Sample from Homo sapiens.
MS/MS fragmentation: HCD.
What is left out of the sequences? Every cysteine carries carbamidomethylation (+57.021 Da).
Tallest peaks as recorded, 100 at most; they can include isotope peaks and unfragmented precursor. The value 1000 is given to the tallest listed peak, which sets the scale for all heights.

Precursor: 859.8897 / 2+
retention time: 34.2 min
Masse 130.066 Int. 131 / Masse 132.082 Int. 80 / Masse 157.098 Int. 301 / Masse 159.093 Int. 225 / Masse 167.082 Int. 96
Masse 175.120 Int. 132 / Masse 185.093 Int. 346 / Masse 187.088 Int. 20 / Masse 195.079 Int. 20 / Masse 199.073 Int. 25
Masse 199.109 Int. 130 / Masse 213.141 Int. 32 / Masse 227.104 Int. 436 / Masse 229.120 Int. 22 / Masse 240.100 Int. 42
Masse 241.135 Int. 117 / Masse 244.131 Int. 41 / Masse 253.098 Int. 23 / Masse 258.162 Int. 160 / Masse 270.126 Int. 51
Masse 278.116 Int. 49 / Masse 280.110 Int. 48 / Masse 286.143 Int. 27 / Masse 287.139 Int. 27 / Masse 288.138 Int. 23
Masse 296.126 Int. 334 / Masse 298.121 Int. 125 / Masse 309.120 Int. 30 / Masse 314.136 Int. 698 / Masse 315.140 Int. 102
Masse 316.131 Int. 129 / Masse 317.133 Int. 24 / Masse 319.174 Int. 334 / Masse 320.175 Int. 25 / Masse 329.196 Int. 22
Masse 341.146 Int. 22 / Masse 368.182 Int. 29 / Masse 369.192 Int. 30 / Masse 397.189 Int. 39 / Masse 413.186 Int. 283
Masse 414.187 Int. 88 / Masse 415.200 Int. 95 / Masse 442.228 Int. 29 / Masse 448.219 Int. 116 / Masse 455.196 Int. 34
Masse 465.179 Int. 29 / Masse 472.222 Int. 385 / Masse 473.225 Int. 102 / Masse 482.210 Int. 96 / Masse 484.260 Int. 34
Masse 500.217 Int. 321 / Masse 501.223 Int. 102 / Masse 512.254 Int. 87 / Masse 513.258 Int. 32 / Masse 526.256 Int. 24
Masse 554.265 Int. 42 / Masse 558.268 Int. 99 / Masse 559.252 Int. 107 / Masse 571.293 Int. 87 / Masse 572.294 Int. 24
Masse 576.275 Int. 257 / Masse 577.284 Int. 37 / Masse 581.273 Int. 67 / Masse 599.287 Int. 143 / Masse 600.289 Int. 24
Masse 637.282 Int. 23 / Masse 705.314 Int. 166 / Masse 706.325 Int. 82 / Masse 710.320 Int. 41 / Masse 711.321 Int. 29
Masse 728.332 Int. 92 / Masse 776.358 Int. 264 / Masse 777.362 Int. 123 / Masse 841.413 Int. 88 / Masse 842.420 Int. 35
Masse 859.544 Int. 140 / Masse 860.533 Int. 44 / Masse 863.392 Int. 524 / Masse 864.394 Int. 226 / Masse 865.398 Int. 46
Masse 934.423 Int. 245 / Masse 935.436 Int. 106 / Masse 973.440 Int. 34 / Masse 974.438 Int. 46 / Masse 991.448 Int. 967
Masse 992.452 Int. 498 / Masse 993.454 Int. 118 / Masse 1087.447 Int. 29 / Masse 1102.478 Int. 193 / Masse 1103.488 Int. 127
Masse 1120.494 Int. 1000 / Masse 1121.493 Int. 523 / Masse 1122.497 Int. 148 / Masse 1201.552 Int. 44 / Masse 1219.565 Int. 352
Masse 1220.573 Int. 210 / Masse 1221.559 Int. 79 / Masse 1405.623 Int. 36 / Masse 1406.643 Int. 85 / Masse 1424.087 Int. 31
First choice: SPEWVEGASAEQEGSR [99%]
Modifications: none
Calculated monoisotopic mass: 1717.7544 Da
Matched intensity: 86%
Protein match: Amyloid-beta A4 precursor protein-binding family A member 3 (APBA3, O96018)
Position in protein: 151-166
Organism: Homo sapiens
Fragment ions: 157.098 [a2]; 159.093 [imm(W)]; 167.082 [b2-H2O]; 175.120 [y1]; 185.093 [b2]; 199.109 [int. PE-CO]; 227.104 [int. PE]; 229.120 [int. VE]; 286.143 [a3]; 288.138 [int. EW-CO]; 296.126 [b3-H2O]; 298.121 [int. EW-H2O]; 314.136 [b3]; 315.140 [b3 iso1]; 316.131 [int. EW]; 317.133 [int. EW iso1]; 319.174 [y3]; 320.175 [y3 iso1]; 397.189 [int. EWV-H2O]; 413.186 [int. PEW]; 414.187 [int. PEW iso1]; 415.200 [int. EWV]; 448.219 [y4]; 472.222 [a4]; 473.225 [a4 iso1]; 482.210 [b4-H2O]; 500.217 [b4]; 501.223 [b4 iso1]; 512.254 [int. PEWV]; 513.258 [int. PEWV iso1]; 558.268 [y5-H2O]; 559.252 [y5-NH3]; 571.293 [a5]; 572.294 [a5 iso1]; 576.275 [y5]; 577.284 [y5 iso1]; 581.273 [b5-H2O]; 599.287 [b5]; 600.289 [b5 iso1]; 705.314 [y6]; 710.320 [b6-H2O]; 711.321 [b6-H2O iso1]; 728.332 [b6]; 776.358 [y7]; 777.362 [y7 iso1]; 863.392 [y8]; 864.394 [y8 iso1]; 865.398 [y8 iso2]; 934.423 [y9]; 973.440 [y10-H2O]; 991.448 [y10]; 992.452 [y10 iso1]; 993.454 [y10 iso2]; 1102.478 [y11-H2O]; 1103.488 [y11-H2O iso1]; 1120.494 [y11]; 1121.493 [y11 iso1]; 1122.497 [y11 iso2]; 1201.552 [y12-H2O]; 1219.565 [y12]; 1220.573 [y12 iso1]